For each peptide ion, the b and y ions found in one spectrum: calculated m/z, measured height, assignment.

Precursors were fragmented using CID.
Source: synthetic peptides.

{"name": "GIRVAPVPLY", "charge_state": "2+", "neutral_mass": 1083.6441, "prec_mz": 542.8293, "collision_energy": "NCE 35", "mass": [182.081, 295.165, 327.214, 392.218, 395.750, 452.292, 491.286, 497.319, 514.319, 588.339, 693.441, 790.493, 903.577], "y": [3, 1, 1, 89, 26, 48, 3, 8, 12, 6, 100, 1, 12], "annotation": ["y1", "y2", "b3", "y3", "b8^2+", "b9^2+", "y4", "b5", "y9^2+", "y5", "b7", "b8", "b9"]}

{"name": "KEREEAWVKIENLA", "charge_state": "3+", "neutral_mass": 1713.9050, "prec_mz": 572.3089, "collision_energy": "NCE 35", "mass": [203.139, 336.669, 372.188, 446.225, 465.227, 514.762, 522.298, 543.289, 578.809, 586.819, 635.351, 672.331, 687.404, 699.872, 729.391, 743.368, 756.894, 786.472, 793.912, 813.436, 929.448, 972.551, 1028.516], "y": [5, 3, 6, 2, 19, 32, 13, 100, 5, 2, 13, 2, 11, 39, 3, 5, 74, 10, 18, 87, 3, 2, 5], "annotation": ["y2", "b5^2+", "b6^2+", "y4", "b7^2+", "b8^2+", "y9^2+", "b4", "b9^2+", "y10^2+", "b10^2+", "b5", "y6", "b11^2+", "y12^2+", "b6", "b12^2+", "y7", "y13^2+", "b13^2+", "b7", "y8", "b8"]}

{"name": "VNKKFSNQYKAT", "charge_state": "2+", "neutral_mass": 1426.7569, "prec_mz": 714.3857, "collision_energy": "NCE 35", "mass": [319.198, 342.214, 470.309, 482.261, 555.291, 607.830, 610.320, 617.377, 619.338, 654.857, 664.852, 704.409, 724.362, 811.394, 818.452, 946.510, 958.463, 1086.558, 1109.574, 1214.653], "y": [4, 2, 4, 2, 6, 10, 10, 5, 60, 100, 16, 4, 3, 8, 3, 6, 12, 8, 6, 1], "annotation": ["y3", "b3", "b4", "y4", "b9^2+", "y10^2+", "y5", "b5", "b10^2+", "b11^2+", "y11^2+", "b6", "y6", "y7", "b7", "b8", "y8", "y9", "b9", "y10"]}

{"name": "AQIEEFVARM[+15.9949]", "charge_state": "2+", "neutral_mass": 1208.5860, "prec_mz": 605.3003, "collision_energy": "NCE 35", "mass": [200.103, 313.187, 322.154, 393.191, 442.230, 492.260, 505.752, 522.777, 569.782, 571.272, 639.328, 718.341, 768.371, 817.409, 888.446, 897.413, 1010.498, 1044.547], "y": [25, 16, 33, 62, 14, 40, 13, 25, 7, 18, 44, 19, 41, 45, 32, 72, 81, 100], "annotation": ["b2", "b3", "y2", "y3", "b4", "y4", "y8^2+", "b9^2+", "y9^2+", "b5", "y5", "b6", "y6", "b7", "b8", "y7", "y8", "b9"]}

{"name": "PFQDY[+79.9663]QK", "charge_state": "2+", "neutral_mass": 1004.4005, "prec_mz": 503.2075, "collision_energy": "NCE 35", "mass": [147.113, 245.128, 275.171, 373.187, 381.147, 454.681, 488.214, 518.201, 633.228, 731.244, 761.287, 859.302, 908.355], "y": [3, 43, 3, 32, 3, 17, 100, 85, 57, 10, 23, 20, 42], "annotation": ["y1", "b2", "y2", "b3", "y5^2+", "y6^2+", "b4", "y3", "y4", "b5", "y5", "b6", "y6"]}

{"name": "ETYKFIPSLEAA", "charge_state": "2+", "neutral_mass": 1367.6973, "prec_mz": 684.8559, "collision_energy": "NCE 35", "mass": [290.135, 490.251, 522.256, 540.292, 569.811, 587.304, 604.814, 640.332, 669.324, 700.388, 782.408, 847.456, 879.461, 966.493, 1079.577, 1208.620], "y": [2, 2, 3, 4, 1, 100, 38, 42, 3, 3, 80, 2, 3, 2, 8, 7], "annotation": ["y3", "y5", "b4", "b9^2+", "y10^2+", "y6", "b10^2+", "b11^2+", "b5", "y7", "b6", "y8", "b7", "b8", "b9", "b10"]}

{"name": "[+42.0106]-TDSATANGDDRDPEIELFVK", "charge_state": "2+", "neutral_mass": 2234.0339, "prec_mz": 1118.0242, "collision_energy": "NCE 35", "mass": [393.250, 417.162, 506.334, 518.209, 573.737, 589.246, 623.346, 635.376, 679.776, 680.859, 703.289, 744.298, 748.460, 760.311, 766.883, 800.840, 823.905, 859.423, 865.361, 875.338, 909.947, 921.903, 945.466, 974.556, 988.982, 990.365, 995.437, 1044.971, 1046.495, 1089.583, 1146.466, 1245.684, 1261.493, 1358.546, 1360.711, 1475.738, 1487.588, 1532.759, 1600.672, 1646.802, 1717.839, 1729.715, 1842.799, 1989.867], "y": [6, 2, 10, 3, 1, 2, 4, 7, 3, 6, 2, 8, 7, 4, 1, 5, 3, 3, 8, 2, 4, 1, 3, 73, 57, 3, 1, 3, 4, 6, 12, 20, 100, 1, 16, 1, 23, 2, 12, 2, 2, 17, 11, 9], "annotation": ["y3", "b4", "y4", "b5", "b11^2+", "b6", "y10^2+", "y5", "b13^2+", "y11^2+", "b7", "b14^2+", "y6", "b8", "y13^2+", "b15^2+", "y14^2+", "y15^2+", "b16^2+", "b9", "y16^2+", "b17^2+", "y17^2+", "y8", "y18^2+", "b10", "b18^2+", "b19^2+", "y19^2+", "y9", "b11", "y10", "b12", "b13", "y11", "y12", "b14", "y13", "b15", "y14", "y15", "b16", "b17", "b18"]}

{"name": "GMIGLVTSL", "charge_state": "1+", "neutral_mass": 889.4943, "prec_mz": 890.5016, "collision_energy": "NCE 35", "mass": [302.153, 320.182, 359.175, 419.250, 472.259, 532.334, 571.327, 589.356, 672.375, 702.440, 759.407], "y": [1, 2, 6, 4, 28, 3, 100, 9, 70, 21, 91], "annotation": ["b3", "y3", "b4", "y4", "b5", "y5", "b6", "y6", "b7", "y7", "b8"]}